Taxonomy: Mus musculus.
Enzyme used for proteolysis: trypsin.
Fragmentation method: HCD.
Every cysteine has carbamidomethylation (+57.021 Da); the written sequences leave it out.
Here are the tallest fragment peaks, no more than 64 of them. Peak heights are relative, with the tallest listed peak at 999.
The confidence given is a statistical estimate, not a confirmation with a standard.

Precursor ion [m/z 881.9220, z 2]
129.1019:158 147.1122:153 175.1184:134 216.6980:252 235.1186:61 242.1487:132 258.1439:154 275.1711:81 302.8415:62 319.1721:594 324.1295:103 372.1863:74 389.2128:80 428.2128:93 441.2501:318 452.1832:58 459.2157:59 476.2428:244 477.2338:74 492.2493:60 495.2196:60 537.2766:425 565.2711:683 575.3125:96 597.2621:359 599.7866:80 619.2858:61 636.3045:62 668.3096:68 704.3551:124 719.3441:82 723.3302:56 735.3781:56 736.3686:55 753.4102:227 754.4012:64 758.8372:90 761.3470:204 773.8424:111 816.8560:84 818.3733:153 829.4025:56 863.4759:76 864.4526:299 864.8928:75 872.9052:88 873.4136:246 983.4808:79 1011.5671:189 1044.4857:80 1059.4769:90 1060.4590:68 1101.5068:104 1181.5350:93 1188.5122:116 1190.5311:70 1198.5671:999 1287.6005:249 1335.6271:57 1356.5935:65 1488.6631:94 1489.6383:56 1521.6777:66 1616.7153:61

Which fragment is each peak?
147.11 y1 +K, 275.17 y2 +Q, 389.21 y3 +N, 476.24 y4 +S, 575.31 y5 +V, 704.36 y6 +E, 1044.49 y9 +PQD, 1101.51 y10 +G, 1198.57 y11 +P, 599.79 y11^2+, 1335.63 y12 +H, 668.31 y12^2+, 1521.68 y14 +GE, 761.35 y14^2+, 242.15 b2 +IQ, 428.21 b4 +GE, 565.27 b5 +H, 719.34 b7 +PG, 1059.48 b10 +PQD, 1188.51 b11 +E, 1287.60 b12 +V, 1488.66 b14 +SN, 1616.72 b15 +Q, 129.10 y1-H2O, 258.14 y2-NH3, 372.19 y3-NH3, 459.22 y4-NH3, 1181.54 y11-NH3, 816.86 y15-NH3^2+, 537.28 a5, 872.91 precursor-H2O^2+, 873.41 precursor-NH3^2+, 235.12 HP internal, 324.13 GEH internal, 495.22 PGPQD internal

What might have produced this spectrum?
IQGEHPGPQDEVSNQK (prob. 99%)

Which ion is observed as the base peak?
m/z 1198.5671 is y11: the last 11 residues (PGPQDEVSNQK), charge 1+.

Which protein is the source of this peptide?
Gasdermin-E (Gsdme, Q9Z2D3), residues 369 to 384.